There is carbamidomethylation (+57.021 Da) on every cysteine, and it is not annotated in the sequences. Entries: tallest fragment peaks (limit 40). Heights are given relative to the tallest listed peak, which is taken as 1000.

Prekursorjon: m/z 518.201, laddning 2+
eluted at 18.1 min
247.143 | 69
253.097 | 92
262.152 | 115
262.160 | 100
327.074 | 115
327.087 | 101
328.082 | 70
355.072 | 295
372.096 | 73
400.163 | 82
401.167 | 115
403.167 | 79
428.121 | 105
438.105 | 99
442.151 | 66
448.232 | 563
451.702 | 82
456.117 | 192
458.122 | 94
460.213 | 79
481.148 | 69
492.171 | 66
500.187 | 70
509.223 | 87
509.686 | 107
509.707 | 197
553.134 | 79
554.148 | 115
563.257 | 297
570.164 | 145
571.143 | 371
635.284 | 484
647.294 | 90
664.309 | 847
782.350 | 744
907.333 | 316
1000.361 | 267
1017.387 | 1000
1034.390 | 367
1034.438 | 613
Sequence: QY(ph)TDWSR
P(correct): 0.99
PTMs: phosphorylation on Y2
Formula: C42H59N12O17P
Monoisotopic mass: 1034.3859 Da
Matched intensity: 37%
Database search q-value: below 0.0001
Source protein: U3 small nucleolar RNA-associated protein 4 homolog (UTP4, Q969X6)
Protein positions: 559-565
Protein's organism: Homo sapiens
Observed mass: 1034.387 Da
Order not shown by the fragments: S6-R7
Assigned peaks:
- 664.309: y5
- 448.232: y3
- 571.143: b4-17
- 907.333: y6
- 563.257: y4
- 355.072: b2-17
- 456.117: b3-17
- 570.164: b4-18
- 262.152: y2
- 509.686: precursor-17(2+)
- 372.096: b2

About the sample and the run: Origin (species): Homo sapiens. Conditions of this sample: strain: HEK293T; material: cell lysate; extract: TiO2 phosphopeptide enrichment. Enzyme: trypsin.